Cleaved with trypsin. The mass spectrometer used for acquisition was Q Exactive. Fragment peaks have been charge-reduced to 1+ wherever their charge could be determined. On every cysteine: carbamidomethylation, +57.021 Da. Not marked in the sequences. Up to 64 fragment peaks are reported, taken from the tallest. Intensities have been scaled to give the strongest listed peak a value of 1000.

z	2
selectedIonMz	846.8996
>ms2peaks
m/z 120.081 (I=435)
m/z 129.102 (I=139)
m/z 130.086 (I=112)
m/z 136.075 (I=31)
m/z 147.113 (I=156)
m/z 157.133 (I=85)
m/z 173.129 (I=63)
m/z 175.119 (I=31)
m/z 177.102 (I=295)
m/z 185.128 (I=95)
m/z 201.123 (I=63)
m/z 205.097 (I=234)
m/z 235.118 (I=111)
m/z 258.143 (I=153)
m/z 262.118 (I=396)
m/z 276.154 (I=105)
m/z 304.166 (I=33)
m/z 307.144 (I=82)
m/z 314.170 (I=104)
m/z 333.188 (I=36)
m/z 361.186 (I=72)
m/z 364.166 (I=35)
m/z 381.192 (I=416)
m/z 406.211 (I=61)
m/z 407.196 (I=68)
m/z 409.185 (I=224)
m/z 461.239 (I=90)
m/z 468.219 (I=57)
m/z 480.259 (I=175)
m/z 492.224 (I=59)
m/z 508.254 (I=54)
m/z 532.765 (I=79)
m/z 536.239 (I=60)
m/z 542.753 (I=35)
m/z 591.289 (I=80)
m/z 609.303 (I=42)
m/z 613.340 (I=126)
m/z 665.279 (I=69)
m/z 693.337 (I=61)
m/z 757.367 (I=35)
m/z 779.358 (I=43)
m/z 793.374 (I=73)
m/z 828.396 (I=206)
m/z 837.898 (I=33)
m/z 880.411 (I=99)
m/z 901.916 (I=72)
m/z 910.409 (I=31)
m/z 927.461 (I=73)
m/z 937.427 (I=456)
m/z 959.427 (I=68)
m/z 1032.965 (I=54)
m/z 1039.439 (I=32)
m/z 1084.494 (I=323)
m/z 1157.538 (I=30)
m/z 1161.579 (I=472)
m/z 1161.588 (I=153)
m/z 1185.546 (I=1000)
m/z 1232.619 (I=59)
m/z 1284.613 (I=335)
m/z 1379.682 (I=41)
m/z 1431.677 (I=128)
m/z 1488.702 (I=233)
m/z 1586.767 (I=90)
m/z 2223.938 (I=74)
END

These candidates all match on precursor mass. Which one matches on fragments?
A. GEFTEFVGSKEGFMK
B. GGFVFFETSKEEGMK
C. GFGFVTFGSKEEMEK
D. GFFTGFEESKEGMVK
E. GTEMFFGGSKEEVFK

C = GFGFVTFGSKEEMEK.

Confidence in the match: secure
Fragment annotation: 147.113 = y1, 276.154 = y2, 407.196 = y3, 536.239 = y4, 665.279 = y5, 793.374 = y6, 880.411 = y7, 937.427 = y8, 1084.494 = y9, 542.753 = y9²⁺, 1185.546 = y10, 1284.613 = y11, 1431.677 = y12, 1488.702 = y13, 205.097 = b2, 262.118 = b3, 409.185 = b4, 508.254 = b5, 609.303 = b6, 129.102 = y1-H2O, 130.086 = y1-NH3, 258.143 = y2-H2O, 591.289 = b6-H2O, 177.102 = a2, 381.192 = a4, 480.259 = a5, 837.898 = precursor-H2O²⁺, 173.129 = internal-VT-CO, 201.123 = internal-VT, 304.166 = internal-GFV, 120.081 = immonium F